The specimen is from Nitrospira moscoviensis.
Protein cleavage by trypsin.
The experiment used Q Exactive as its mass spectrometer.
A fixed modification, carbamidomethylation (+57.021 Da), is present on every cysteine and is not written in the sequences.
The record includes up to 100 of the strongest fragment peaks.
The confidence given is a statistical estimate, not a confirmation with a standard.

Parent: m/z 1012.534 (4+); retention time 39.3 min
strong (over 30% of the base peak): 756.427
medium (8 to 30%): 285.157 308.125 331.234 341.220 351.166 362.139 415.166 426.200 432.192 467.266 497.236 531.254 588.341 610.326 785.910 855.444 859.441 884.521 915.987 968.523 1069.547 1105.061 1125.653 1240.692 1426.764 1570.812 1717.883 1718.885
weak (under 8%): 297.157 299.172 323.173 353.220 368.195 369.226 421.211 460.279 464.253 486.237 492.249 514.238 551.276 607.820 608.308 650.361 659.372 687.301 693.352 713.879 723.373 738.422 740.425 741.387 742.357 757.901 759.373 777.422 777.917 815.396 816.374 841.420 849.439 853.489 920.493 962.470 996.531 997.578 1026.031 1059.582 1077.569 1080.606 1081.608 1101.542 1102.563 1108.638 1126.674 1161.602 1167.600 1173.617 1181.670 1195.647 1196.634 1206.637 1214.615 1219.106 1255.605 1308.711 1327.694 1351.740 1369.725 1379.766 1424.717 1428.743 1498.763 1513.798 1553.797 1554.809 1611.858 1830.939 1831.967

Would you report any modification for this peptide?
Yes. Reportable: oxidation on M4.

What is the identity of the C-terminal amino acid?
It is lysine (K).

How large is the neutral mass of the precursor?
With 1.00728 as the proton mass, (m/z − 1.00728) × 4 = 4046.107 Da.

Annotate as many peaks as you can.
ion	m/z
y3 +ALK	331.234
y4 +E	460.279
y6 +GA	588.341
y7 +A	659.372
y8 +P	756.427
y9 +K	884.521
y11 +QL	1125.653
y12 +D	1240.692
y13 +E	1369.725
y14 +G	1426.764
y14++	713.879
y15 +S	1513.798
y16 +G	1570.812
y16++	785.910
y17 +F	1717.883
y17++	859.441
y18++ +L	915.987
y20++ +GY	1026.031
y21++ +S	1069.547
y22++ +A	1105.061
y23++ +L	1161.602
b3 +GNI	285.157
b4 +M(ox)	432.192
b5 +V	531.254
b7 +DL	759.373
b12++	693.352
b13 +L	1498.763
b14 +I	1611.858
y8-H2O	738.422
y11-NH3	1108.638
y13-H2O	1351.740
y16-NH3	1553.797
b4-CH4SO	368.195
b4-NH3	415.166
b5-CH4SO	467.266
b5-NH3	514.238
p-CH4SO++++	996.531
PAGA internal	297.157
NLA internal	299.172
SGY internal	308.125
LIN internal	341.220
M(ox)VD internal	362.139
SGYL internal	421.211
PAGAE internal	426.200
PAGAEA internal	497.236
y16-NH3 isotope	1554.809
y17 isotope	1718.885

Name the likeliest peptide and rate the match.
GNIM(ox)VDLNNERLLINLASGYLFGSGEDQLKPAGAEALK
Chance of being right: 99%
Close rivals: nothing close

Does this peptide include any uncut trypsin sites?
The number of missed sites is 1: after R11.

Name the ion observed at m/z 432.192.
m/z 432.192 represents b4, namely the first 4 residues (GNIM), charge 1+.